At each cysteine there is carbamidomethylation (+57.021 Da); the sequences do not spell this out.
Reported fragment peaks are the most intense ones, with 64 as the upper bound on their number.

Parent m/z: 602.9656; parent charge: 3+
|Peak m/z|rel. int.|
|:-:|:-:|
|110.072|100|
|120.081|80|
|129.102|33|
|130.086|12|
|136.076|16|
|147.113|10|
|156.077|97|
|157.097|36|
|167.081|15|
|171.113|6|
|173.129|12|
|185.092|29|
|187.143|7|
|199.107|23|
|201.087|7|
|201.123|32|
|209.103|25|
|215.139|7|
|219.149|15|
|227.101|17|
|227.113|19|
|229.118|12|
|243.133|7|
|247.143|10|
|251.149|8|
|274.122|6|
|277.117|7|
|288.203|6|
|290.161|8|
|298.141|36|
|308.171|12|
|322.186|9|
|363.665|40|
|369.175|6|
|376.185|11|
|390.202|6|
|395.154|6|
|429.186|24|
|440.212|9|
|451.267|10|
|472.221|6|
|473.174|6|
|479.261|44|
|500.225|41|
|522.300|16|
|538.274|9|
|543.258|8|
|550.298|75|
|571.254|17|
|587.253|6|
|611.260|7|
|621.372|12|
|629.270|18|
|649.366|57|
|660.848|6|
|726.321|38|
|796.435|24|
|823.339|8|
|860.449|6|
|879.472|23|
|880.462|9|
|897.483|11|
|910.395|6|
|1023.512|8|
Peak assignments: 110.072 Imm-H | 120.081 Imm-F | 156.077 y1 | 157.097 PS-CO internal | 167.081 PS-H2O internal | 171.113 AV internal | 185.092 PS internal | 199.107 TP internal | 201.087 EA internal | 201.123 a2 | 209.103 y2-H2O | 219.149 VF-CO internal | 227.101 PE internal | 227.113 y2 | 229.118 b2 | 247.143 VF internal | 251.149 LH internal | 274.122 AMA internal | 298.141 PEA internal | 308.171 HAV internal | 322.186 LHA internal | 363.665 y7++ | 429.186 y4 | 451.267 a4 | 479.261 b4 | 500.225 y5 | 522.300 a5 | 550.298 b5 | 571.254 PEAMAA internal | 611.260 y6-H2O | 621.372 a6 | 629.270 y6 | 649.366 b6 | 726.321 y7 | 796.435 b7 | 879.472 b8-H2O | 897.483 b8
Candidate: DLLHAVFTPSPEAMAAH
Certainty: near certain
Lower-ranked matches: none close
Chemical formula: C81H123N21O24S
Theoretical neutral mass: 1805.8771 Da
Cleavages seen: 12 of 16
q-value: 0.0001
Precursor neutral mass: 1805.875 Da
Order not shown by the fragments: D1-L2, L3-H4, P9-S10, M14-A15

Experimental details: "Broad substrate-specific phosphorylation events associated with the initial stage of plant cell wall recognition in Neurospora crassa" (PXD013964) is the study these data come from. This one is from Neurospora crassa. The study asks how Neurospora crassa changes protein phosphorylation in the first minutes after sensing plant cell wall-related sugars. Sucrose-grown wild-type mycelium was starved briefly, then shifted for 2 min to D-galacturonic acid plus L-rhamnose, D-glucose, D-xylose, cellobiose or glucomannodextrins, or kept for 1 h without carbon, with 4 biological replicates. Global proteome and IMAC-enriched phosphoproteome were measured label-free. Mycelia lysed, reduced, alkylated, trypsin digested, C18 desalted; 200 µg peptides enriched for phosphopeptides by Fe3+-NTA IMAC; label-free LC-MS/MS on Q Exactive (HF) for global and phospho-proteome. Recorded for this sample: strain: FGSC 2489; genotype: wild type; medium: Vogel's salts, pre-grown on 2% sucrose; treatment: glucomannodextrins; dose: 2 mM; time: 2 minute. Enzyme used for proteolysis: trypsin.